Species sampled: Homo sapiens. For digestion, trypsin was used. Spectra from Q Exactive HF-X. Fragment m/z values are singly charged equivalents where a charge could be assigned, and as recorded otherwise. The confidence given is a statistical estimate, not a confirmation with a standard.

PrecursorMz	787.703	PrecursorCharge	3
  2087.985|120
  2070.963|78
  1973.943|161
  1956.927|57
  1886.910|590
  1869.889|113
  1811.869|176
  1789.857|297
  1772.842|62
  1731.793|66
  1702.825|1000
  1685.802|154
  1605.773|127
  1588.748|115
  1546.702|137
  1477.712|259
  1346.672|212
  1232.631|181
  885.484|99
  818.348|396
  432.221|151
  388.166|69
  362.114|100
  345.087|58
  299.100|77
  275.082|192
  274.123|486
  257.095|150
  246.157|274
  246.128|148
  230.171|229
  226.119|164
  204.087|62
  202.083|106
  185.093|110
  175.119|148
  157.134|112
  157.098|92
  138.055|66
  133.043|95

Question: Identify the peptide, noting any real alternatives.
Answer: LC(+57.02)NSPSPQMNGK(+229.16)PC(+57.02)EGEAR (0.99)

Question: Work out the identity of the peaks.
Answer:
imm. C(cam) 133.043
SP-CO internal 157.098
y1 175.119
SP internal 185.093
NS internal 202.083
PQ internal 226.119
cleaved tag 230.171
a2 246.128
y2 246.157
b2 274.123
C(+57.02)N internal 275.082
C(+57.02)NS internal 362.114
b3 388.166
y4 432.221
y7 818.348
PQMNGK(+229.16) internal 885.484
y9 1232.631
y10 1346.672
y11 1477.712
y12-NH3 1588.748
y12 1605.773
y13-NH3 1685.802
y13 1702.825
y14-NH3 1772.842
y14 1789.857
y15-NH3 1869.889
y15 1886.910
y16-NH3 1956.927
y16 1973.943
y17-NH3 2070.963
y17 2087.985

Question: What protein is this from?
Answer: Thrombospondin-1 (THBS1, P07996), residues 461 to 479.